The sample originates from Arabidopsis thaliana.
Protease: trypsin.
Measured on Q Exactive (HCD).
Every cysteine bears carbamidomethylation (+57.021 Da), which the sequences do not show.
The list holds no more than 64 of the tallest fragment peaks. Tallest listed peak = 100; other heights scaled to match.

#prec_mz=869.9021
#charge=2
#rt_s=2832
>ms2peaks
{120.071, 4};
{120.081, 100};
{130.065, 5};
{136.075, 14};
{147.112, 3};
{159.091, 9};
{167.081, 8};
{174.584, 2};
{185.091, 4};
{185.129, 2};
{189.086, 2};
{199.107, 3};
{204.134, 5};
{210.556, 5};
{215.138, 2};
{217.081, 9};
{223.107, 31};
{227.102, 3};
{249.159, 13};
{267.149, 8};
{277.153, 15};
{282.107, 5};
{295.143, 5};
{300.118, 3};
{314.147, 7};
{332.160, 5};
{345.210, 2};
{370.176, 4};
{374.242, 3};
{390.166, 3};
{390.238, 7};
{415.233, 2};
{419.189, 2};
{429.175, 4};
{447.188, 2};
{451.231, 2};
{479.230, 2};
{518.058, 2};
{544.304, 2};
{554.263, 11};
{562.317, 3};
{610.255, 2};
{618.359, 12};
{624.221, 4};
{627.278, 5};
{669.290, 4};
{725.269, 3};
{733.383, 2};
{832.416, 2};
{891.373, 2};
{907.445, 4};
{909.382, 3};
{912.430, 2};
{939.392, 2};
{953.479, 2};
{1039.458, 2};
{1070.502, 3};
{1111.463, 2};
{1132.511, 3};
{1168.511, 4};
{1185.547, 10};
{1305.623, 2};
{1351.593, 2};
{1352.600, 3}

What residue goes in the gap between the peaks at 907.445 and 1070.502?
A difference of 163.057 is observed; it matches tyrosine (Y), residue mass 163.063.

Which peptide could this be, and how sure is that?
YILATSSNGYDPSFFG
How sure: 0.99

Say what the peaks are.
223.11 [y_2 +FG], 370.18 [y_3 +F], 554.26 [y_5 +PS], 669.29 [y_6 +D], 277.15 [b_2 +YI], 390.24 [b_3 +L], 562.32 [b_5 +AT], 907.45 [b_9], 1070.50 [b_10 +Y], 1185.55 [b_11 +D], 544.30 [b_5-H2O], 832.42 [b_8-H2O], 1168.51 [b_11-NH3], 1351.59 [b_13-H2O], 1352.60 [b_13-NH3], 249.16 [a_2], 167.08 [int. PS-H2O], 185.09 [int. PS], 185.13 [int. LA], 189.09 [int. TS], 267.15 [int. FF-CO], 282.11 [int. DPS-H2O], 295.14 [int. FF], 300.12 [int. DPS], 314.15 [int. PSF-H2O], 332.16 [int. PSF], 447.19 [int. DPSF], 479.23 [int. PSFF], 120.08 [Imm-F], 136.08 [Imm-Y]